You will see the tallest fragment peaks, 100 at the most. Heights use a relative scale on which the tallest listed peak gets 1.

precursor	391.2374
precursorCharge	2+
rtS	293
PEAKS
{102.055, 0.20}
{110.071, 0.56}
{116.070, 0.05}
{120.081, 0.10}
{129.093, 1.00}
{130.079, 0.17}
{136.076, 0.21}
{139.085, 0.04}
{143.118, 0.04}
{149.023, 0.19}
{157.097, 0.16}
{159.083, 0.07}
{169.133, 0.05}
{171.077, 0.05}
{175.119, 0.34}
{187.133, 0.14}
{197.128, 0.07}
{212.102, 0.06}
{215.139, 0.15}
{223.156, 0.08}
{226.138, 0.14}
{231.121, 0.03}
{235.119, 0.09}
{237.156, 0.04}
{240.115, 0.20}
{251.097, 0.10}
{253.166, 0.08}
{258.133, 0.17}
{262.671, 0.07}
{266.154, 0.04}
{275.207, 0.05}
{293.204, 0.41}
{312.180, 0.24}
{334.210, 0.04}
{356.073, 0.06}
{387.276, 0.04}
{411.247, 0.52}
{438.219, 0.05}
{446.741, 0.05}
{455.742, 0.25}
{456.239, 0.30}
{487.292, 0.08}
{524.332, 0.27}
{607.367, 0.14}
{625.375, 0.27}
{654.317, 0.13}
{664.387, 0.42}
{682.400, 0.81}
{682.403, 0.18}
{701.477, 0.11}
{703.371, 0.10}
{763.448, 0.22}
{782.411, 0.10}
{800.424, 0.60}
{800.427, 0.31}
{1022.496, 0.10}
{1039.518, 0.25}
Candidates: {"VGTIVHR": 0.99}
Molecular formula: C34H60N12O9
Monoisotopic mass: 780.4606 Da
Precursor mass error: -0.5 ppm
Matched intensity: 36%
Bonds covered: 6 of 6
Precursor neutral mass: 780.460 Da
Peak labels: 110.071 (H immonium) | 139.085 (b2-H2O) | 157.097 (b2) | 175.119 (y1) | 262.671 (y4++) | 312.180 (y2) | 411.247 (y3) | 524.332 (y4) | 607.367 (b6) | 625.375 (y5) | 664.387 (y6-H2O) | 682.400 (y6)

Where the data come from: Enzymatic digestion was performed using trypsin.